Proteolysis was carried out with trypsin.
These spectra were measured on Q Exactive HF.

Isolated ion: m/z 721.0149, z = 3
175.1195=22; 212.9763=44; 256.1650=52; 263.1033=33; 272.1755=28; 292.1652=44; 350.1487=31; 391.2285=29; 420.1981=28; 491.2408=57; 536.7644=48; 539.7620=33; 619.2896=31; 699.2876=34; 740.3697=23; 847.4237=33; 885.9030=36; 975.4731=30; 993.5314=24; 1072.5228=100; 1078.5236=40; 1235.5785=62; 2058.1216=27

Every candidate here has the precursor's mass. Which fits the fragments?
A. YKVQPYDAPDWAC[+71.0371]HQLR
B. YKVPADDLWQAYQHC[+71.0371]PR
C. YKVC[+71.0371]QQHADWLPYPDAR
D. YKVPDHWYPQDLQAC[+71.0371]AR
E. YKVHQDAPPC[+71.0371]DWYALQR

YKVPDHWYPQDLQAC[+71.0371]AR, labeled D.

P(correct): 0.99
Matched peaks: y1 = 175.1195, b2 = 292.1652, int WY = 350.1487, b3 = 391.2285, y3 = 420.1981, y4 = 491.2408, y9(2+) = 536.7644, y5 = 619.2896, int PDHWY = 699.2876, b6 = 740.3697, y7 = 847.4237, y14(2+) = 885.9030, y8 = 975.4731, y9 = 1072.5228, y10 = 1235.5785